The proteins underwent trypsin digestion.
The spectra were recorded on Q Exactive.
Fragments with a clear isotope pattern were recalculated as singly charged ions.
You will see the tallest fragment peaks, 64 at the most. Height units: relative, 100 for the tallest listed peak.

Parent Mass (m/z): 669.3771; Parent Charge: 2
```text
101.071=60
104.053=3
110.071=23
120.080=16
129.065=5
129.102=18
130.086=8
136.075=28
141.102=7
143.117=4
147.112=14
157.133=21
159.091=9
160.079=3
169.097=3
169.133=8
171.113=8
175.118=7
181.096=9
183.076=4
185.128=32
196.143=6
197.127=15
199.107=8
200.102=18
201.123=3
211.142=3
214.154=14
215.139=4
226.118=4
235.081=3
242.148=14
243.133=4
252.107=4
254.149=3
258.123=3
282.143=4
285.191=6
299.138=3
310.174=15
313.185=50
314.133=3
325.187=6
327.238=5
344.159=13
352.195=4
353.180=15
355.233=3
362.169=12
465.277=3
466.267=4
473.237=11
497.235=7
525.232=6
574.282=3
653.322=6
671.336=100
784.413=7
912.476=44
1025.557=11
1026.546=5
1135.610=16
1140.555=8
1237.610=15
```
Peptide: IAQLGAIPTYYK
Est. probability: 0.99
Runners-up: nothing close
Chemical formula: C64H100N14O17
Monoisotopic mass: 1336.7391 Da
Bond coverage: 9 of 11
Precursor neutral mass: 1336.740 Da
Residues whose order the peaks leave open: I1-A2, G5-A6
Ion assignments:
147.11 → y1 +K
310.17 → y2 +Y
473.24 → y3 +Y
574.28 → y4 +T
671.34 → y5 +P
784.41 → y6 +I
912.48 → y8 +GA
1025.56 → y9 +L
185.13 → b2 +IA
313.19 → b3 +Q
129.10 → y1-18
130.09 → y1-17
653.32 → y5-18
1135.61 → y10-18
465.28 → b5-18
466.27 → b5-17
157.13 → a2
285.19 → a3
129.07 → int. GA
143.12 → int. LG-28
171.11 → int. LG
181.10 → int. PT-18
199.11 → int. PT
200.10 → int. AQ
211.14 → int. IP
214.15 → int. QL-28
242.15 → int. QL
344.16 → int. PTY-18
355.23 → int. LGAI
362.17 → int. PTY
525.23 → int. PTYY
101.07 → imm Q
136.08 → imm Y